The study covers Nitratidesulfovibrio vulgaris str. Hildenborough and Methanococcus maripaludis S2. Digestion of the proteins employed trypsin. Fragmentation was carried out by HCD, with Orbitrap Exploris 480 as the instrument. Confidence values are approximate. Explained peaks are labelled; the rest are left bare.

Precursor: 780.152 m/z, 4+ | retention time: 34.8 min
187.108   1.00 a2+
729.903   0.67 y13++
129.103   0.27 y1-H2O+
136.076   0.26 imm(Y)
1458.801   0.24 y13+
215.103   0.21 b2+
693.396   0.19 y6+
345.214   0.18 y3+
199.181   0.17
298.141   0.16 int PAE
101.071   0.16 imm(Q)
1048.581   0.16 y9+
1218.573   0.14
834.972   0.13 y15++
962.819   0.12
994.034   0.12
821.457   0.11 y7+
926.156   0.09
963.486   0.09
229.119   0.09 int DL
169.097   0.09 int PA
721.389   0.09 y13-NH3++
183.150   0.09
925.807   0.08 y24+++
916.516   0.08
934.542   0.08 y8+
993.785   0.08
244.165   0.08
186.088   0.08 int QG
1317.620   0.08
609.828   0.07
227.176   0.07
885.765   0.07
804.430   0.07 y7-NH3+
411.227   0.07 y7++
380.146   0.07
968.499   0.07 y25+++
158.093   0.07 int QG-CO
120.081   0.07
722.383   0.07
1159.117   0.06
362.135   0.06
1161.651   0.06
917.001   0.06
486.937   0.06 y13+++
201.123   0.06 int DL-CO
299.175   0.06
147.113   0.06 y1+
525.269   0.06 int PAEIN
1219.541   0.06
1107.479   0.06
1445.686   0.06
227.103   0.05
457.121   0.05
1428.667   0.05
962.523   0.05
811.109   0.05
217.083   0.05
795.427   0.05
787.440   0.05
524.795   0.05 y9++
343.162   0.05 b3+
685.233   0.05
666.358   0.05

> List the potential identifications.
DVQDDDLDLEKYPIPAEINLQGYKPTK (confidence 0.99)

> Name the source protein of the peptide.
Acetolactate synthase (ilvB, Q6LZH8, Methanococcus maripaludis), residues 160 to 186.

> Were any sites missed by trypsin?
Total missed: 1 (after K11).